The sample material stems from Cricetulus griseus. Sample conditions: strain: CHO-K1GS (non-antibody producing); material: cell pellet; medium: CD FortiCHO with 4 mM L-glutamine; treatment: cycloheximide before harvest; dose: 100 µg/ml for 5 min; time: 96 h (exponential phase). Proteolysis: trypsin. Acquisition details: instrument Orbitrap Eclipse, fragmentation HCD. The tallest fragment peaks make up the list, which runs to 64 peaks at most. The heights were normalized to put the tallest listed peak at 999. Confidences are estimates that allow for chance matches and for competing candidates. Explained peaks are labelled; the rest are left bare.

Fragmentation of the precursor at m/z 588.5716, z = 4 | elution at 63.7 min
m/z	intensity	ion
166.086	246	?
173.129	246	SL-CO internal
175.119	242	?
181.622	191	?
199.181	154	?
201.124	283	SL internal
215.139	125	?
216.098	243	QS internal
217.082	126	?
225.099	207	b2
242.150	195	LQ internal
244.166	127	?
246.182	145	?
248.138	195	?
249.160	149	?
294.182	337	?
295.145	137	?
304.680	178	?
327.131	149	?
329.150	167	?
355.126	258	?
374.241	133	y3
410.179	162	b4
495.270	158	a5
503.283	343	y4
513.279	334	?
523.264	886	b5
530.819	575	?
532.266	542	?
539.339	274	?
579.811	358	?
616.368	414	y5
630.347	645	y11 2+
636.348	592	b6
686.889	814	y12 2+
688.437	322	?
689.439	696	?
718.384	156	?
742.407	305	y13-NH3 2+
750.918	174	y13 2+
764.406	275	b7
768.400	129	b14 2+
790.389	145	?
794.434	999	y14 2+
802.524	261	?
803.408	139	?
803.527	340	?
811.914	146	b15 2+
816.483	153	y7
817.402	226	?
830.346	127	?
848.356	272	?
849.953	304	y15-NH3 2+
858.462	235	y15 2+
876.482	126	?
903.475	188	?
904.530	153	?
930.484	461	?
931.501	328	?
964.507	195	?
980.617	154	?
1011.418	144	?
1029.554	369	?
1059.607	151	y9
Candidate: SHQGLLQSQLAEKDSLIENLK
Confidence in the match: 0.99
PTMs: none; Theoretical neutral mass: 2350.2492 Da; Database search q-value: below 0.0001; Observed mass: 2350.257 Da; Order not fixed by the main ion series: S1-H2, Q3-G4, A11-E12, K13-D14, N19-K21
Further peaks fit a co-eluting peptide: DRPFFPGLVK [z=2] - y2 246.182, b7 817.402, y8 904.530, b8 930.484, b9 1029.554